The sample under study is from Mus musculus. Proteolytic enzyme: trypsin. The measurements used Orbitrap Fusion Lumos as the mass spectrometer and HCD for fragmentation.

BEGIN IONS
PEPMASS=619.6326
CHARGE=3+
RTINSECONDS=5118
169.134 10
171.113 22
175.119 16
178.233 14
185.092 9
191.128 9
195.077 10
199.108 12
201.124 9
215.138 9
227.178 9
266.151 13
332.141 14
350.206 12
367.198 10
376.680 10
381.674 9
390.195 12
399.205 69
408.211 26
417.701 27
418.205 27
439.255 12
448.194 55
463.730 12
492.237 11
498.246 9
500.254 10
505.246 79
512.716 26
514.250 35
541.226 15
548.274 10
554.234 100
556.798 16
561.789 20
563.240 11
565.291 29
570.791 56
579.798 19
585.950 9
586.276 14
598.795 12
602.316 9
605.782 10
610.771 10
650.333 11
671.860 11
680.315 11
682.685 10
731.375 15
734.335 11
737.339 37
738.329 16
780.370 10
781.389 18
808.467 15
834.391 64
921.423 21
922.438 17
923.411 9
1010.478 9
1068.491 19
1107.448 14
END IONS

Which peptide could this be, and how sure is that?
TPVS[Phospho]PVKFSPGDFWGR
Confidence: confident, 99%

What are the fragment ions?
171.113 [a2], 175.119 [y1], 199.108 [b2], 367.198 [b4-H3PO4], 417.701 [y7++], 418.205 [y7++ isotope], 565.291 [y4], 585.950 [y15+++], 598.795 [y10++], 680.315 [y5], 731.375 [y13-H3PO4++], 737.339 [y6], 834.391 [y7], 921.423 [y8], 1068.491 [y9]